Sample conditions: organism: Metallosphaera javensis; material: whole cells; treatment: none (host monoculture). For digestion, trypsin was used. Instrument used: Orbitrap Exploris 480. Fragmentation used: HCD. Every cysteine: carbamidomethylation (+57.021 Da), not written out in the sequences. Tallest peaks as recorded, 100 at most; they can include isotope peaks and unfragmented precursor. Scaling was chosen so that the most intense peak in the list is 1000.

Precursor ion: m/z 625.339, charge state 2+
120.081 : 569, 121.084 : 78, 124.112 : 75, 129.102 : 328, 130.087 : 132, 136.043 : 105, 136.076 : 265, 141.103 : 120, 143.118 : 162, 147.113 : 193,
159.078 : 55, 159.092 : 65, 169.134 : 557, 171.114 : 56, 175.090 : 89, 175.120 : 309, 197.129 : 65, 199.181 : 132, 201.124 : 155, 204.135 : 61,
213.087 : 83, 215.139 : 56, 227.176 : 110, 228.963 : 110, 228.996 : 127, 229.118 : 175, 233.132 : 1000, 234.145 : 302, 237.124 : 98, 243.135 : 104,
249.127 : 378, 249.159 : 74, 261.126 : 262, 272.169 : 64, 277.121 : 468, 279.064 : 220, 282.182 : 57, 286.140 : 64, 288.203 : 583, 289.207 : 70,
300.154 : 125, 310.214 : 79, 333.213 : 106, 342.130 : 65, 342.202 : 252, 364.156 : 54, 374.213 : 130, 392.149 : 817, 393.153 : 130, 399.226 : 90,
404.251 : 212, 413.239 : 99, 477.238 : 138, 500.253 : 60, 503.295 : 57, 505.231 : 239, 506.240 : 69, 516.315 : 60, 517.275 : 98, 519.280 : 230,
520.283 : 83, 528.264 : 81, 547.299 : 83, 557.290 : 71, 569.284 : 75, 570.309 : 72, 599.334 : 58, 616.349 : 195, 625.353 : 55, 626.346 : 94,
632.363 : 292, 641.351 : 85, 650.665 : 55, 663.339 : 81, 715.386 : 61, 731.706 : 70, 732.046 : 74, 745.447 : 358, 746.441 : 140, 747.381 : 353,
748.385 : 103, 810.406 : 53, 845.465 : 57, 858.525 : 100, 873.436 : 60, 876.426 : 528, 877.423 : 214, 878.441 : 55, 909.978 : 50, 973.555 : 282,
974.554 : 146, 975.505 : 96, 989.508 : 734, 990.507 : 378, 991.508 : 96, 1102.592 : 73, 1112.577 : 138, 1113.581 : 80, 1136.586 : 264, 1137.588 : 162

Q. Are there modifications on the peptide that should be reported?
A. Reportable modification: yes; dioxidation on M2.

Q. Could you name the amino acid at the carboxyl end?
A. K (lysine).

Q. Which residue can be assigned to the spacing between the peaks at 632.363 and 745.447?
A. The gap amounts to 113.084; the matching residue is leucine or isoleucine (L/I) at residue mass 113.084.

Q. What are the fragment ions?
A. 147.113 -> y(1) +K; 234.145 -> y(2) +S; 333.213 -> y(3) +V; 404.251 -> y(4) +A; 519.280 -> y(5) +D; 632.363 -> y(6) +I; 745.447 -> y(7) +I; 858.525 -> y(8) +I; 973.555 -> y(9) +D; 1136.586 -> y(10) +M(diox); 277.121 -> b(2) +IM(diox); 392.149 -> b(3) +D; 505.231 -> b(4) +I; 129.102 -> y(1)-H2O; 130.087 -> y(1)-NH3; 249.127 -> a(2); 364.156 -> a(3); 477.238 -> a(4); 286.140 -> internal-DAV; 300.154 -> internal-IDA; 342.202 -> internal-DII; 399.226 -> internal-IDAV; 413.239 -> internal-IIDA; 393.153 -> b(3) 13C; 520.283 -> y(5) 13C; 974.554 -> y(9) 13C; 1137.588 -> y(10) 13C

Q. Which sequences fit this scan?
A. IM(diox)DIIIDAVSK
Posterior probability: 90%

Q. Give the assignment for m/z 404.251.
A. Identity of m/z 404.251: y(4) - the last 4 residues (AVSK), charge 1+.

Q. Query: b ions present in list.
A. b2, b3 and b4.

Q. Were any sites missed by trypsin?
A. The peptide contains none.